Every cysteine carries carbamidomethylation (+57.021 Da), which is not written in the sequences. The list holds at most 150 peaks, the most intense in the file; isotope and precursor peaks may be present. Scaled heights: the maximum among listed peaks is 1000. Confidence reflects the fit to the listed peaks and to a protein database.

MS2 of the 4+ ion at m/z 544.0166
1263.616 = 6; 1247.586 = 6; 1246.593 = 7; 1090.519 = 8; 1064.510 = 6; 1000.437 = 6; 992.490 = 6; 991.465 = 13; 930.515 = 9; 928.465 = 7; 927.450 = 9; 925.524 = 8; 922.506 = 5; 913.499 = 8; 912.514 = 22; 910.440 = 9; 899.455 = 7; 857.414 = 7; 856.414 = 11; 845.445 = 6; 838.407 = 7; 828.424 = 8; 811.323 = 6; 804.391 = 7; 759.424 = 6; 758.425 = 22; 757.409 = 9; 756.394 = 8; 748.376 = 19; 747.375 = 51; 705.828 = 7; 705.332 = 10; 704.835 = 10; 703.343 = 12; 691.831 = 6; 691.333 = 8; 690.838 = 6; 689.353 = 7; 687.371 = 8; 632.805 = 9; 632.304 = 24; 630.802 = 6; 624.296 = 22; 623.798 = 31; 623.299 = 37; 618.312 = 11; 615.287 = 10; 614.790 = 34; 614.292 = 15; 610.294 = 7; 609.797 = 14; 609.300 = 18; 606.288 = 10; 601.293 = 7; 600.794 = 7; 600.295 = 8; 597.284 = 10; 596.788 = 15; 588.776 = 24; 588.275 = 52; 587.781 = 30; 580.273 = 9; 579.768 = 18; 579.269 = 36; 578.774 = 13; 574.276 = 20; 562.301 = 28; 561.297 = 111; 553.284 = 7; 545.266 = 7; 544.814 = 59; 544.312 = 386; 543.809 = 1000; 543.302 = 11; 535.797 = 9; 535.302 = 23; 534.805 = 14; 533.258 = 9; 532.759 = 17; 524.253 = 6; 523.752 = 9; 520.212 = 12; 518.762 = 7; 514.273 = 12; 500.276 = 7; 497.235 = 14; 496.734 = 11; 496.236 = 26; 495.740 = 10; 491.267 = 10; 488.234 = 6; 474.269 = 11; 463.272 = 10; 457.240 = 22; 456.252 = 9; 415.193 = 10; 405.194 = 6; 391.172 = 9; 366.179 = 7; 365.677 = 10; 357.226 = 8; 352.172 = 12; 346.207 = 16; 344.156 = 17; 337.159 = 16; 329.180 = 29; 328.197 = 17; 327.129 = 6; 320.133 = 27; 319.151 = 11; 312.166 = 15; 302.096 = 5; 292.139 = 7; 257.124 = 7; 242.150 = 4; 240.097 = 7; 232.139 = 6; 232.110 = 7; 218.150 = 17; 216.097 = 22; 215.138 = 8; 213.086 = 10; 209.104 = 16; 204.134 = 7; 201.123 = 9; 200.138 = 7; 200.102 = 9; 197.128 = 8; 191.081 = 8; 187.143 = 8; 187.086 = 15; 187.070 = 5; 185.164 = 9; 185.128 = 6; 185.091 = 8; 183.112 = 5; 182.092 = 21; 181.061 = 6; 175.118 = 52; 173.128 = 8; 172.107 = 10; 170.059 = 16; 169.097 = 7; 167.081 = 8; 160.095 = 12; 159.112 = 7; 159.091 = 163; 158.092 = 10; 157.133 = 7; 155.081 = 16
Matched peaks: 218.150 = y2+ +AK; 346.207 = y3+ +Q; 474.269 = y4+ +Q; 561.297 = y5+ +S; 747.375 = y6+ +W; 910.440 = y7+ +Y; 200.102 = b2+ +QA; 337.159 = b3+ +H; 596.788 = b11++; 1263.616 = b12+ +A; 632.304 = b12++; 200.138 = y2-H2O+; 201.123 = y2-NH3+; 328.197 = y3-H2O+; 329.180 = y3-NH3+; 456.252 = y4-H2O+; 457.240 = y4-NH3+; 365.677 = y6-NH3++; 574.276 = y10-H2O++; 182.092 = b2-H2O+; 319.151 = b3-H2O+; 320.133 = b3-NH3+; 391.172 = b4-NH3+; 520.212 = b5-NH3+; 991.465 = b9-NH3+; 495.740 = b9-H2O++; 496.236 = b9-NH3++; 587.781 = b11-H2O++; 588.275 = b11-NH3++; 623.299 = b12-H2O++; 704.835 = b13-H2O++; 705.332 = b13-NH3++; 172.107 = a2+; 167.081 = int(PS-H2O); 185.091 = int(PS); 209.104 = int(AH); 213.086 = int(DP); 216.097 = int(SQ); 257.124 = int(QQ); 344.156 = int(SQQ); 357.226 = int(SIR); 415.193 = int(SQQA); 159.091 = immonium W; 160.095 = immonium W M+1; 366.179 = y6-NH3++ M+1; 496.734 = b9-NH3++ M+1; 562.301 = y5+ M+1; 588.776 = b11-NH3++ M+1; 623.798 = b12-H2O++ M+1; 624.296 = b12-H2O++ M+2; 632.805 = b12++ M+1; 705.828 = b13-NH3++ M+1; 748.376 = y6+ M+1
Interpretation: QAHAESIRDPSAYWSQQAK 99%
Modifications: none | Elemental formula: C94H141N29O31 | Theoretical neutral mass: 2172.0348 Da | Taxon: Phaeodactylum tricornutum | Neutral mass: 2172.037 Da | Residues whose order the peaks leave open: Q1-A2, A4-S11, A18-K19

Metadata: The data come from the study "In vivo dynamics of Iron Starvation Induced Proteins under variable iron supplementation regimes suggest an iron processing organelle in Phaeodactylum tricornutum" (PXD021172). Organism(s): Phaeodactylum tricornutum. Cells grown in Mf medium, then 3 days iron-deficient ± 1 µM Ga(III)-DFCH; sonication with digitonin, acetone precipitation, trypsin digestion, ZipTip desalting; nanoLC C18 50 cm, 2 h gradient, Q Exactive Plus, HCD Top20 DDA. The sample: material: cells. Digested with trypsin. Instrument | Q Exactive Plus.